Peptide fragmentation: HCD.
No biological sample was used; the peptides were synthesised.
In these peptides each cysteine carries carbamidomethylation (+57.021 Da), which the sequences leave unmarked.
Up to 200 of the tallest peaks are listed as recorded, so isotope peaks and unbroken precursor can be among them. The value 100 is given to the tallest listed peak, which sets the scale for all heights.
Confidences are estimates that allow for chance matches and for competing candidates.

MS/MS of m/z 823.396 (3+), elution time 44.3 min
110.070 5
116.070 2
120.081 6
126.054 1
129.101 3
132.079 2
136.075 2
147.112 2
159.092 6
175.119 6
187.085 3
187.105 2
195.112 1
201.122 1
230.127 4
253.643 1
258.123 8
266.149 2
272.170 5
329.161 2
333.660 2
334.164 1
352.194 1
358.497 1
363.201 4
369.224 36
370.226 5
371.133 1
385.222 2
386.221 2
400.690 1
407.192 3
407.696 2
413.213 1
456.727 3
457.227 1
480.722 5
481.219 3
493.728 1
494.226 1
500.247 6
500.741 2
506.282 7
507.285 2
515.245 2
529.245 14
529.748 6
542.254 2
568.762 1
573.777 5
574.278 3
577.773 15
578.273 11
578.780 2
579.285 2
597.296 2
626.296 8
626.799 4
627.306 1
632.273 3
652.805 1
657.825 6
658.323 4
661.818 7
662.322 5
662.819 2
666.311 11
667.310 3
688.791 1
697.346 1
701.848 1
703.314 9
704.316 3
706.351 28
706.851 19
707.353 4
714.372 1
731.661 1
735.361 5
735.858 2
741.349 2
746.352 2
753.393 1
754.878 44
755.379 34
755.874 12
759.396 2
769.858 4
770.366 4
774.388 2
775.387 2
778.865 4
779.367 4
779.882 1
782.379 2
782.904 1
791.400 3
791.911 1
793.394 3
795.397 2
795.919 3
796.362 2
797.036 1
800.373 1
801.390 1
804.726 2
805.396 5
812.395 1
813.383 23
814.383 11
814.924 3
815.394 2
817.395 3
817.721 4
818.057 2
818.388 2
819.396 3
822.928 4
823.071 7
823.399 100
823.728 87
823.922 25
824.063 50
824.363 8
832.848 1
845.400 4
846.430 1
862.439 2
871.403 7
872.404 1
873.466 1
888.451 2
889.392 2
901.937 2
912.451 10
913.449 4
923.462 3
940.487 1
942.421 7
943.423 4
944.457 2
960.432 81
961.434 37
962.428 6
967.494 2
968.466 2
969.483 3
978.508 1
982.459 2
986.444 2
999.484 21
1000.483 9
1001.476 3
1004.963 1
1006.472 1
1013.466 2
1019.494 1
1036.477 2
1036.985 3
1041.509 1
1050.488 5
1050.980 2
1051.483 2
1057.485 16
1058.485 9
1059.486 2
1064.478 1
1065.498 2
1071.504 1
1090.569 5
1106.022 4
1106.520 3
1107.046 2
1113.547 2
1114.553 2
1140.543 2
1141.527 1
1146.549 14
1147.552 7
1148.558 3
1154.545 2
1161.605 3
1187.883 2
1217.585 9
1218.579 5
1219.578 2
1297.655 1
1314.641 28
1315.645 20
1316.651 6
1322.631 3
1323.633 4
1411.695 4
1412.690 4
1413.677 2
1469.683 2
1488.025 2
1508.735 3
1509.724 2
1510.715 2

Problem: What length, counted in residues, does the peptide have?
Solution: Residues: 21.

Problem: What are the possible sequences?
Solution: AWAWRSSDPPPAFSVFCHPPR 0.99

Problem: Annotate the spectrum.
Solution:
y1 +R: 175.12
y2 +P: 272.17
y3 +P: 369.22
y4 +H: 506.28
y4²⁺: 253.64
y5 +C: 666.31
y5²⁺: 333.66
y6 +F: 813.38
y6²⁺: 407.19
y7 +V: 912.45
y7²⁺: 456.73
y8 +S: 999.48
y8²⁺: 500.25
y9 +F: 1146.55
y9²⁺: 573.78
y10 +A: 1217.59
y11 +P: 1314.64
y11²⁺: 657.83
y12 +P: 1411.70
y12²⁺: 706.35
y13 +P: 1508.74
y13²⁺: 754.88
y14²⁺ +D: 812.40
y19²⁺: 1106.02
b2 +AW: 258.12
b3 +A: 329.16
b4 +W: 515.25
b7 +RSS: 845.40
b8 +D: 960.43
b8²⁺: 480.72
b9 +P: 1057.49
b9²⁺: 529.25
b10 +P: 1154.55
b10²⁺: 577.77
b11²⁺ +P: 626.30
b12 +A: 1322.63
b12²⁺: 661.82
b13 +F: 1469.68
b13²⁺: 735.36
b14²⁺ +S: 778.87
b16²⁺ +VF: 901.94
b18²⁺ +CH: 1050.49
y3-NH3: 352.19
y6-NH3: 796.36
y8-NH3: 982.46
y12-H2O²⁺: 697.35
y13-NH3²⁺: 746.35
y17-H2O²⁺: 968.47
b6-NH3: 741.35
b8-H2O: 942.42
b10-H2O²⁺: 568.76
b12-H2O²⁺: 652.81
b14-H2O²⁺: 769.86
b15-H2O²⁺: 819.40
a2: 230.13
precursor-H2O³⁺: 817.40
precursor³⁺: 823.40
internal-PP: 195.11
internal-PPA: 266.15
internal-PPPA: 363.20
immonium H: 110.07
immonium F: 120.08
immonium W: 159.09
y3 isotope: 370.23
y6²⁺ isotope: 407.70
y7²⁺ isotope: 457.23
b8²⁺ isotope: 481.22
y4 isotope: 507.29
b9²⁺ isotope: 529.75
y9²⁺ isotope: 574.28
b10²⁺ isotope: 578.27
b10²⁺ 2nd isotope: 578.78
b11²⁺ isotope: 626.80
b11²⁺ 2nd isotope: 627.31
y11²⁺ isotope: 658.32
b12²⁺ isotope: 662.32
b12²⁺ 2nd isotope: 662.82
y5 isotope: 667.31
y12²⁺ isotope: 706.85
y12²⁺ 2nd isotope: 707.35
b13²⁺ isotope: 735.86
y13²⁺ isotope: 755.38
y13²⁺ 2nd isotope: 755.87
b14-H2O²⁺ isotope: 770.37
b14²⁺ isotope: 779.37
y6 isotope: 814.38
y6 2nd isotope: 815.39
precursor³⁺ isotope: 823.73
precursor³⁺ 2nd isotope: 824.06
y7 isotope: 913.45
b8-H2O isotope: 943.42
b8 isotope: 961.43
y8 isotope: 1000.48
b9 isotope: 1058.49
b9 2nd isotope: 1059.49
y19²⁺ isotope: 1106.52
y9 isotope: 1147.55
y9 2nd isotope: 1148.56
y10 isotope: 1218.58
y10 2nd isotope: 1219.58
y11 isotope: 1315.65
y11 2nd isotope: 1316.65
b12 isotope: 1323.63
y12 isotope: 1412.69

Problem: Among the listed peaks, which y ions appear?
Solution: y1, y2, y3, y4, y5, y6, y7, y8, y9, y10, y11, y12, y13, y14 and y19.

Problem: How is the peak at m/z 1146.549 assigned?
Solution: The peak at m/z 1146.549 is assigned to y9, which represents the last 9 residues (FSVFCHPPR), charge 1+.

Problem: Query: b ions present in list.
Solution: b2, b3, b4, b7, b8, b9, b10, b11, b12, b13, b14, b16 and b18.